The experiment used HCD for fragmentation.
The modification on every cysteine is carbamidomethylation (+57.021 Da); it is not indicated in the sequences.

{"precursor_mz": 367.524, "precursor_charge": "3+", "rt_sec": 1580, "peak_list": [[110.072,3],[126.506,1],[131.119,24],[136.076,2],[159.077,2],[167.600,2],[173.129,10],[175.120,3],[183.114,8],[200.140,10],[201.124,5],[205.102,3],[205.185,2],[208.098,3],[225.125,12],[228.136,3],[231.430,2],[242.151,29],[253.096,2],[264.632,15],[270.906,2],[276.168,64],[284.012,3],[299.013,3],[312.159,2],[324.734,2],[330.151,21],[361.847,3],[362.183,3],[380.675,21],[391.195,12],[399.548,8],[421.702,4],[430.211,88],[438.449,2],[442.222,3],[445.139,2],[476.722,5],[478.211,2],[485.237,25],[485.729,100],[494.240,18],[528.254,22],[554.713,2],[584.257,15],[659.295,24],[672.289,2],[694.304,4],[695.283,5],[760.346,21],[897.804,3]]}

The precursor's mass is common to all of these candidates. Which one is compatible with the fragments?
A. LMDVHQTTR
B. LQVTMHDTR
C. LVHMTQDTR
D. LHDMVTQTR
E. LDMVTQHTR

B fits best.

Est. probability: 0.99
Fragment assignments:
* 485.729 = y8-17^2+
* 430.211 = y7^2+
* 276.168 = y2
* 242.151 = b2
* 485.237 = y8-18^2+
* 659.295 = y5
* 528.254 = y4
* 760.346 = y6
* 330.151 = y5^2+
* 380.675 = y6^2+
* 494.240 = y8^2+
* 264.632 = y4^2+
* 391.195 = y3
* 225.125 = b2-17
* 173.129 = internal VT-28
* 200.140 = internal QV-28
* 183.114 = internal VT-18
* 201.124 = internal VT
* 110.072 = immonium H
* 362.183 = precursor-17^3+ isotope
* 175.120 = y1
* 228.136 = internal QV
* 361.847 = precursor-17^3+
* 253.096 = internal HD